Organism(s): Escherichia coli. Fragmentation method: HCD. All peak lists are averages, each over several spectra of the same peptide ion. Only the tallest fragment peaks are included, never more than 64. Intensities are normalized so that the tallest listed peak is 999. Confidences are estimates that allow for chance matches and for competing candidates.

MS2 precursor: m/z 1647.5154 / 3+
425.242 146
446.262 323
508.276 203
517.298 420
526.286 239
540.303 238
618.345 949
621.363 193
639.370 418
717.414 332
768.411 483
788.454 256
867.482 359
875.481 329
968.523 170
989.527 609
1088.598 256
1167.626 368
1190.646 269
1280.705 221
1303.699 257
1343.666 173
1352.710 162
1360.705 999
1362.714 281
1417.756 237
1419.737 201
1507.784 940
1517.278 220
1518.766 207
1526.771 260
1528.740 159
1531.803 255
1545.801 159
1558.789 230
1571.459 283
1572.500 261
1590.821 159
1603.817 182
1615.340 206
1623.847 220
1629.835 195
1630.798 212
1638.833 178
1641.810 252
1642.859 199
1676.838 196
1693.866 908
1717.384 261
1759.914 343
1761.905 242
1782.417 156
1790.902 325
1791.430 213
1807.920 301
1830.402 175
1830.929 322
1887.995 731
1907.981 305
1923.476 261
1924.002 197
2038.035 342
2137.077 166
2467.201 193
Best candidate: LDPVTLEVTQAIHNDLKPFGATIN[+0.9840]NTTQTLWFGNTVNSAVTAIDAK
Estimated probability: 0.55
Also possible: LDPVTLEVTQAIHNDLKPFGATINN[+0.9840]TTQTLWFGNTVNSAVTAIDAK 0.40
Organism: Escherichia coli
Peak identities for the leading candidate: {"425.242": "b4", "446.262": "y4", "508.276": "b5-H2O", "517.298": "y5", "526.286": "b5", "540.303": "internal PVTLE", "618.345": "y6", "621.363": "b6-H2O", "639.370": "b6", "717.414": "y7", "768.411": "b7", "788.454": "y8", "867.482": "b8", "875.481": "y9", "968.523": "b9", "989.527": "y10", "1088.598": "y11", "1167.626": "b11", "1280.705": "b12", "1303.699": "y13", "1343.666": "y14-NH3", "1360.705": "y14", "1417.756": "b13", "1507.784": "y15", "1517.278": "b28(2+)", "1518.766": "y29-NH3(2+)", "1531.803": "b14", "1558.789": "b29-H2O(2+)", "1571.459": "y44(3+)", "1615.340": "b30-H2O(2+)", "1638.833": "y31-H2O(2+)", "1676.838": "y16-NH3", "1693.866": "y16", "1717.384": "b31(2+)", "1759.914": "b16", "1782.417": "b32-NH3(2+)", "1790.902": "b32(2+)", "1791.430": "b32(2+) isotope", "1830.929": "y34(2+)", "1887.995": "b17", "1907.981": "y18", "2137.077": "y20", "2467.201": "y23"}